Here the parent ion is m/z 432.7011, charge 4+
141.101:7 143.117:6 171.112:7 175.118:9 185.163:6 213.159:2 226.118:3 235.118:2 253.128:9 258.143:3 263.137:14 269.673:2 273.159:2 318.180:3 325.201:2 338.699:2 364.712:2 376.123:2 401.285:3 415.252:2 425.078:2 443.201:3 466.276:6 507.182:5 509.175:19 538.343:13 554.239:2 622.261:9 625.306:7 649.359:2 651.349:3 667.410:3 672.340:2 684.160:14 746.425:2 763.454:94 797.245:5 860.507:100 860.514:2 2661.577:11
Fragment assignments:
internal GL-CO 143.117
internal GL 171.112
y1 175.118
internal PQ 226.118
y4²⁺ 269.673
y3 401.285
b3 425.078
y8²⁺ 466.276
y4 538.343
b6 684.160
y6-NH3 746.425
y6 763.454
b7 797.245
y7 860.507
Call: C[+119.0041]SDSDGLAPPQHLIR, 0.85; else other, 0.15
PTMs: cysteinylation on C1; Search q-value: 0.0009; Source protein: Cellular tumor antigen p53 (TP53, P04637); Precursor neutral mass: 1726.775 Da; Order not shown by the fragments: C1-D3, S4-G6, P10-Q11

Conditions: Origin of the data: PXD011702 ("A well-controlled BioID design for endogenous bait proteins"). The sample comes from Homo sapiens. Proteins were digested with trypsin. Spectra from Q Exactive. Fragment peaks have been charge-reduced to 1+ wherever their charge could be determined.